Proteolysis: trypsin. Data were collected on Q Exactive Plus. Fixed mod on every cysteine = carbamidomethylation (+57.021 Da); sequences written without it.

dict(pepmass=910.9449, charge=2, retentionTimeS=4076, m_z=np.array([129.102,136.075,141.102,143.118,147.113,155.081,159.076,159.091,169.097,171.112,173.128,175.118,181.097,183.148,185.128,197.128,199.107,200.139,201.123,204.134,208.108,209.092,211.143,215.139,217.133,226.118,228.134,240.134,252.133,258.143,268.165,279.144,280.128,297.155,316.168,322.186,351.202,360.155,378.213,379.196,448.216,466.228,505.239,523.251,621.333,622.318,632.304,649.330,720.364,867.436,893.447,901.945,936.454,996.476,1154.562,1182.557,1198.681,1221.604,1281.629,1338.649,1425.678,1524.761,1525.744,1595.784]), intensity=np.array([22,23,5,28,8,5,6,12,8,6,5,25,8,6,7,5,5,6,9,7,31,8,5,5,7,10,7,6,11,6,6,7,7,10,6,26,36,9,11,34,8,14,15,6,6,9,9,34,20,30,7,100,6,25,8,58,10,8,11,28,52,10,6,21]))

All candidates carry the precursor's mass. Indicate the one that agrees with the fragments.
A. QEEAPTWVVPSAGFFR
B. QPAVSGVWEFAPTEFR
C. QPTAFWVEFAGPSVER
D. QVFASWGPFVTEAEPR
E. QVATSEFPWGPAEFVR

QPAVSGVWEFAPTEFR, listed as B.

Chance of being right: 90%
Ion assignments: [(901.945, "prec-H2O++"), (1182.557, "y9+"), (1425.678, "y12+"), (649.330, "y5+"), (379.196, "b4-NH3+"), (208.108, "b2-H2O+"), (867.436, "y7+"), (143.118, "internal AV-CO"), (1338.649, "y11+"), (322.186, "y2+"), (996.476, "y8+"), (175.118, "y1+"), (1595.784, "y14+"), (720.364, "y6+"), (466.228, "b5-NH3+"), (159.091, "Imm-W"), (378.213, "b4-H2O+"), (1281.629, "y10+"), (226.118, "b2+"), (297.155, "b3+"), (1524.761, "y13+"), (622.318, "b7-NH3+"), (632.304, "y5-NH3+"), (169.097, "internal PA"), (181.097, "internal PT-H2O"), (1154.562, "b11-H2O+"), (209.092, "b2-NH3+"), (280.128, "b3-NH3+"), (279.144, "b3-H2O+"), (523.251, "b6-NH3+"), (258.143, "internal AVS"), (316.168, "internal FAP"), (936.454, "b9-H2O+"), (621.333, "b7-H2O+"), (171.112, "internal AV"), (268.165, "internal PAV"), (240.134, "internal AVS-H2O"), (199.107, "internal PT"), (141.102, "internal PA-CO")]